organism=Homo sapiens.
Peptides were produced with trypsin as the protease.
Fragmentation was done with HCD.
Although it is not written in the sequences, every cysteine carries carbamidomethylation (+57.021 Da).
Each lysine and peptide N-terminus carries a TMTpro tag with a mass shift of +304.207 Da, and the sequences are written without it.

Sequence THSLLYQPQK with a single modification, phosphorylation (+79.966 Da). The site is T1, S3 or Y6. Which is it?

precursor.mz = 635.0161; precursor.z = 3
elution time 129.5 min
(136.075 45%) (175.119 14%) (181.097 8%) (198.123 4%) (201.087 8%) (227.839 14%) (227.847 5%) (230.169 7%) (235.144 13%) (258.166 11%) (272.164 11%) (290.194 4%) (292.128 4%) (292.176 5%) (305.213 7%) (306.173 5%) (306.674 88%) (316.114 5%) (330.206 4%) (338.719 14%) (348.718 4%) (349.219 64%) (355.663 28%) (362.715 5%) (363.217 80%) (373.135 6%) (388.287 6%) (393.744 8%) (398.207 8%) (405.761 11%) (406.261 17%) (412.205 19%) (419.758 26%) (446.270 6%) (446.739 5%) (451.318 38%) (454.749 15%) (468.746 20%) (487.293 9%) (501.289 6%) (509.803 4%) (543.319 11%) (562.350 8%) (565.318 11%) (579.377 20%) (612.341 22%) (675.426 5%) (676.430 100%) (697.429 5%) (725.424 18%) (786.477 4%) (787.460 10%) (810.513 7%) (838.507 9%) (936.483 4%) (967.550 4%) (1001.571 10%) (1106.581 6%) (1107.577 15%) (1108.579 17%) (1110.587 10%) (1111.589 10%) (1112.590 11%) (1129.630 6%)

S3 accounts for b2²⁺ at 272.164, b1 at 406.261 and b2 at 543.319, which T1 cannot do. It is S3, and not Y6, that fits b3²⁺ at 355.663, b4²⁺ at 412.205 and b5²⁺ at 468.746. The modification resides on S3; written in full, THS[Phospho]LLYQPQK.

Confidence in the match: 0.99
Fragment assignments:
* 676.430 = y3
* 306.674 = b3-H3PO4²⁺
* 363.217 = b4-H3PO4²⁺
* 136.075 = imm(Y)
* 451.318 = y1
* 355.663 = b3²⁺
* 419.758 = b5-H3PO4²⁺
* 612.341 = b3-H3PO4
* 468.746 = b5²⁺
* 579.377 = y2
* 412.205 = b4²⁺
* 725.424 = b4-H3PO4
* 406.261 = b1
* 338.719 = y3²⁺
* 543.319 = b2
* 565.318 = b7-H3PO4²⁺
* 272.164 = b2²⁺
* 787.460 = y4-NH3
* 1001.571 = b6-H3PO4
* 838.507 = b5-H3PO4
* 562.350 = y2-NH3
* 305.213 = tag ion
* 501.289 = b6-H3PO4²⁺
* 1129.630 = b7-H3PO4
* 292.128 = int YQ
* 786.477 = y4-H2O
* 936.483 = b5
* 967.550 = y5
* 290.194 = y2²⁺
* 330.206 = y3-NH3²⁺